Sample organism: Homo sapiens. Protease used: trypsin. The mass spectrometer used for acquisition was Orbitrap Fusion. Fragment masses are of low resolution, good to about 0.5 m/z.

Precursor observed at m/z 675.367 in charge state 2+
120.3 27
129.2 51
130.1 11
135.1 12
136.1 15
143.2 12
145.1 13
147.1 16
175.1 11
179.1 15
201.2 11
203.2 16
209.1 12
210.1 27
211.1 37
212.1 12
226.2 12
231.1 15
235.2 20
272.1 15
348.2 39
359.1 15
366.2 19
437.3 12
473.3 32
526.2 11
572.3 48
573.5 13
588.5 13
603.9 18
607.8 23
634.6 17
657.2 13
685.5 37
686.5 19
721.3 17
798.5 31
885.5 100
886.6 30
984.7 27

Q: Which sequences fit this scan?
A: FSMVSLLVNSPR
Certainty: confident, 99%

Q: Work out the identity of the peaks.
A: 175.1 y1; 235.2 b2; 272.1 y2; 348.2 b3-H2O; 366.2 b3; 437.3 a4; 473.3 y4; 572.3 y5; 573.5 y5 iso1; 685.5 y6; 686.5 y6 iso1; 798.5 y7; 885.5 y8; 886.6 y8 iso1; 984.7 y9

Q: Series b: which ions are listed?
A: b2 and b3.